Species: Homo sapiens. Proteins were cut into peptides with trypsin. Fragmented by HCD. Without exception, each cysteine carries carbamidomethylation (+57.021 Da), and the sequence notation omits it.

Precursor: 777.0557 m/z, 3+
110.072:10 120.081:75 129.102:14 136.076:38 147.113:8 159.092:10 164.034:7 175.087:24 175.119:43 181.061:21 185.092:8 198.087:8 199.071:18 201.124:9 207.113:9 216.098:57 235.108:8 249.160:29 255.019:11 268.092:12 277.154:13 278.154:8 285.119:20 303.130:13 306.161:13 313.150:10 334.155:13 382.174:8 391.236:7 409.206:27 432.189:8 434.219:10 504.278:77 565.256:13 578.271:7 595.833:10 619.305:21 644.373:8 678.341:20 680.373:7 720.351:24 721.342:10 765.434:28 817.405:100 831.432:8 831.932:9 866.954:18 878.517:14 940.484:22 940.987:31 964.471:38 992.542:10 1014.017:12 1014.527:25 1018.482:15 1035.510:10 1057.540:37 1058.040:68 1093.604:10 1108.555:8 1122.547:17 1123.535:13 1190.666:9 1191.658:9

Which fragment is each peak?
120.081 → immonium F
175.119 → y1
198.087 → b2-H2O
199.071 → b2-NH3
201.124 → int SL
207.113 → int SF-CO
216.098 → b2
235.108 → int SF
285.119 → b3-H2O
303.130 → b3
382.174 → int SFF
409.206 → y7^2
432.189 → b4-H2O
504.278 → y4
619.305 → y5
720.351 → y6
817.405 → y7
831.432 → y16^2
831.932 → y16^2 M+1
866.954 → y17^2
940.484 → y18^2
940.987 → y18^2 M+1
964.471 → y8
1014.017 → y19^2
1014.527 → y19^2 M+1
1018.482 → y9-NH3
1035.510 → y9
1057.540 → y20^2
1058.040 → y20^2 M+1
1108.555 → b11
1122.547 → y10

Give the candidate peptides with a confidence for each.
SQSFFAAARAAVSAFPTDSLER - 0.99

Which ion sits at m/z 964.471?
Peak m/z 964.471 -> y8: the last 8 residues (FPTDSLER), charge 1+.